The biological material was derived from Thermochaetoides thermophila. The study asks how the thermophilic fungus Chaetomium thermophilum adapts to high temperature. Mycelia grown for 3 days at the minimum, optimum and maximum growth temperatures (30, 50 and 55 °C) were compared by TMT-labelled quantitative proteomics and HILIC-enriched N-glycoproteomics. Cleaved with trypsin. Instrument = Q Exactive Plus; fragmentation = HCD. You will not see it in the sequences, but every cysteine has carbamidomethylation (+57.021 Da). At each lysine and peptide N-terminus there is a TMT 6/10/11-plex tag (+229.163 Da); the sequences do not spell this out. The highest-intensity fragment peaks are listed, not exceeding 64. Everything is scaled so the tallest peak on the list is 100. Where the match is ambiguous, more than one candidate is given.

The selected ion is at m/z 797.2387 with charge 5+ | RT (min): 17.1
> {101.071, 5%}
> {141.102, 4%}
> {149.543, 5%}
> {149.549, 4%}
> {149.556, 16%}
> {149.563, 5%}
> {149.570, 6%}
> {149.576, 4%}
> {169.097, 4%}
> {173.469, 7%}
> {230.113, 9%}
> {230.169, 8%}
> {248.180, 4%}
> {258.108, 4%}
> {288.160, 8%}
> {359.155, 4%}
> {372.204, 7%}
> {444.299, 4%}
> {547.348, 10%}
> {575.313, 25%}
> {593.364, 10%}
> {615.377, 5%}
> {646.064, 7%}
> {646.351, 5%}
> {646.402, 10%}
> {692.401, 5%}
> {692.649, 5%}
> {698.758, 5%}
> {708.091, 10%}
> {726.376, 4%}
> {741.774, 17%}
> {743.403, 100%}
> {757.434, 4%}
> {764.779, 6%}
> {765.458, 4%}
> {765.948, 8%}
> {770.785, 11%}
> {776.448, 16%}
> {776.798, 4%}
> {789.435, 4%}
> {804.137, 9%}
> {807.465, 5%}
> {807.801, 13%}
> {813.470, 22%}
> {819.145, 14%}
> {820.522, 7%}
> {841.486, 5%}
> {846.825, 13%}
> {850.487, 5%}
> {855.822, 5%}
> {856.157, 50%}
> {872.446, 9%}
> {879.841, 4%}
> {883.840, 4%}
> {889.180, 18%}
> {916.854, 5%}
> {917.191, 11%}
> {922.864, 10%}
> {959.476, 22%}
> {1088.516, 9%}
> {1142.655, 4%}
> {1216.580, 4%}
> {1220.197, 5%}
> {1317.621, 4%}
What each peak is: 101.07 immonium Q, 141.10 internal-PA-CO, 169.10 internal-PA, 230.11 internal-TQ, 230.17 cleaved tag, 258.11 internal-QE, 288.16 y5++, 359.16 internal-TQE, 372.20 y7++, 444.30 b2+, 547.35 b9+++, 575.31 y5+, 593.36 b7++, 646.06 b12+++, 646.35 y6+, 646.40 b12+++ 13C, 708.09 b13+++, 726.38 y7-NH3+, 741.77 b14+++, 743.40 y7+, 770.79 b15+++, 813.47 b16+++, 820.52 b9++, 856.16 b17+++, 872.45 y8+, 889.18 b18+++, 922.86 b19+++, 959.48 y9+, 1088.52 y10+, 1216.58 y11+, 1317.62 y12+
Peptide candidates:
1) LTPASEKPKPQAWTSQQVTQESEPAPTTTR, high
Modifications: only the fixed ones; Calculated mass: 3981.1416 Da; Precursor error: +3.9 ppm; Backbone bonds with an ion: 17 of 29; Species: Chaetomium thermophilum; Neutral mass: 3981.157 Da